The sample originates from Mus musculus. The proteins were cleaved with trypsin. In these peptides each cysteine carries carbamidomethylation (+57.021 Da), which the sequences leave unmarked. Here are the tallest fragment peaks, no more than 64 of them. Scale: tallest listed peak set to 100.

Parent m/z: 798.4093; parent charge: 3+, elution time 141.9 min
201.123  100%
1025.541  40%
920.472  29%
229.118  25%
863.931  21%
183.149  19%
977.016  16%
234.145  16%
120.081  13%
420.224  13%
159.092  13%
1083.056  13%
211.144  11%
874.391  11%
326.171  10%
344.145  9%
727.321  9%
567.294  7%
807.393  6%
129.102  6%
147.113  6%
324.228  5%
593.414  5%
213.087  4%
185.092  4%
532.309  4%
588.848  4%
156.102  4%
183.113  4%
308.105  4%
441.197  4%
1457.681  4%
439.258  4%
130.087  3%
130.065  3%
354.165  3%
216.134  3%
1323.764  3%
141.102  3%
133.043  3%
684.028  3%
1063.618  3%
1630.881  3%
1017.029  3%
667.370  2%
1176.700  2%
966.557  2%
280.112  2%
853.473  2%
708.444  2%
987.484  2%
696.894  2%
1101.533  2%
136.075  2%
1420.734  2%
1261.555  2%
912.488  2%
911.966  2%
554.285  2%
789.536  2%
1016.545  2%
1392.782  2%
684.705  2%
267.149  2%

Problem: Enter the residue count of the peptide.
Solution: 19 amino acid residues.

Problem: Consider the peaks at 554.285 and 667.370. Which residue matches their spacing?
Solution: The gap is 113.085, which matches leucine or isoleucine (L/I), residue mass 113.084.

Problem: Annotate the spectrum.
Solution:
147.11 → y1+
234.15 → y2+
420.22 → y3+
567.29 → y4+
727.32 → y5+
874.39 → y6+
987.48 → y7+
1261.56 → y9+
1457.68 → y11+
807.39 → y12++
863.93 → y13++
920.47 → y14++
977.02 → y15++
1025.54 → y16++
684.03 → y16+++
1083.06 → y17++
229.12 → b2+
344.15 → b3+
441.20 → b4+
554.29 → b5+
667.37 → b6+
129.10 → y1-H2O+
130.09 → y1-NH3+
216.13 → y2-H2O+
911.97 → y14-NH3++
1016.55 → y16-H2O++
1017.03 → y16-NH3++
201.12 → a2+
183.15 → PL-CO internal
185.09 → DP-CO internal
211.14 → PL internal
213.09 → DP internal
280.11 → FC-CO internal
308.11 → FC internal
324.23 → PLL internal
326.17 → IDP internal
439.26 → IDPL internal
593.41 → PLLIR internal
120.08 → imm(F)
133.04 → imm(C(cam))
159.09 → imm(W)

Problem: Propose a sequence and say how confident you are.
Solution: DIDPLLIRPVCNLFCFWSK, 99%